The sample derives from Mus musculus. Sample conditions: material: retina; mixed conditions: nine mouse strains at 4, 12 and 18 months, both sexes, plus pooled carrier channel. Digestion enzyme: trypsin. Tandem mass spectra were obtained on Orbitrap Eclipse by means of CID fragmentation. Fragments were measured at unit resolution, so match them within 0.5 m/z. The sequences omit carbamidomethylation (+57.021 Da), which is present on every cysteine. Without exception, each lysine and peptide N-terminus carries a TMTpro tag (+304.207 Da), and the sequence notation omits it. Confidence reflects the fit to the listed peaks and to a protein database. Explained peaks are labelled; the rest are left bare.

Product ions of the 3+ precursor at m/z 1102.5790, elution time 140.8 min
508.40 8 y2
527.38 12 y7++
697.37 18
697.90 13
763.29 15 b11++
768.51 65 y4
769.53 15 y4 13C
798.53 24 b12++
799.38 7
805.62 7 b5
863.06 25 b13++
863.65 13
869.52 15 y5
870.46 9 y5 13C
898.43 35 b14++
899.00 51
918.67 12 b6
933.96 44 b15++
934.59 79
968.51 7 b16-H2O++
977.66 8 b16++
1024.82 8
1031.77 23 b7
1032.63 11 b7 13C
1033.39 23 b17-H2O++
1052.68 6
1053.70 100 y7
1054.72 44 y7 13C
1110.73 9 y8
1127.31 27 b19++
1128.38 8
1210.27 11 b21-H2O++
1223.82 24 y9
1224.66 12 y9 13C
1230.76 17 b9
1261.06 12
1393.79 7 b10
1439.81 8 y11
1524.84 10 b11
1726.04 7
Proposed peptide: VTNGELLAQYMAEAASELGPSTPYGK
Est. probability: 99%
Competing matches: none
Mods: only the fixed ones
Elemental formula: C134[13C]14H235N31[15N]4O47S
Calculated monoisotopic mass: 3304.7146 Da
Explained intensity: 74%
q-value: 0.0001
Protein match: Endophilin-B2 (Sh3glb2, Q8R3V5)
Residues: 88-113
Taxon: Mus musculus
Observed mass: 3304.715 Da